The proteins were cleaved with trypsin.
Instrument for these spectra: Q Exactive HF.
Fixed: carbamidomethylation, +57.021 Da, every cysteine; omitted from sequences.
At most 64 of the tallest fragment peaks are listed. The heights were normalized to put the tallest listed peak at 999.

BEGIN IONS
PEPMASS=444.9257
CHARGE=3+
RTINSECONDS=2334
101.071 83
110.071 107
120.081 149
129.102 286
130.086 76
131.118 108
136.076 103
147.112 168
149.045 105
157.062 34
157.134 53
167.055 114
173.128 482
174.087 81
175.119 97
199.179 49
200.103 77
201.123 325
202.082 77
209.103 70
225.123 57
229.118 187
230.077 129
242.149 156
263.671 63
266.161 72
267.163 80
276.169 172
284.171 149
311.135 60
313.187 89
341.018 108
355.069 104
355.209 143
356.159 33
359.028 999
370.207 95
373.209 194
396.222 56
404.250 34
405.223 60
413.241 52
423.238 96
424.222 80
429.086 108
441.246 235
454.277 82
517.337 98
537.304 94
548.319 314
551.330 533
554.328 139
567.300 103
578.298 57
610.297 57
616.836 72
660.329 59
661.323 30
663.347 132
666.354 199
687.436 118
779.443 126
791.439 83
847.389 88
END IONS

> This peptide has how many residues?
The peptide is 12 residues long.

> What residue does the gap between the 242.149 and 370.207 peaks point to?
It works out to 128.058, which fits glutamine (Q) (residue mass 128.059).

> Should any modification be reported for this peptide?
Modifications to report: none.

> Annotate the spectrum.
y_1: 147.112
y_2: 284.171
y_3: 355.209
y_4: 454.277
y_5: 551.330
y_5²⁺: 276.169
y_6: 666.354
y_7: 779.443
b_2: 242.149
b_3: 370.207
b_4: 441.246
b_5: 554.328
y_1-H2O: 129.102
y_1-NH3: 130.086
y_2-H2O: 266.161
b_2-NH3: 225.123
b_4-H2O: 423.238
b_4-NH3: 424.222
b_5-NH3: 537.304
int QAI: 313.187
int PVAH: 405.223
int AIID: 413.241
imm Q: 101.071
imm H: 110.071

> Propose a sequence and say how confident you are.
{"LQQAIIDPVAHK": 0.99}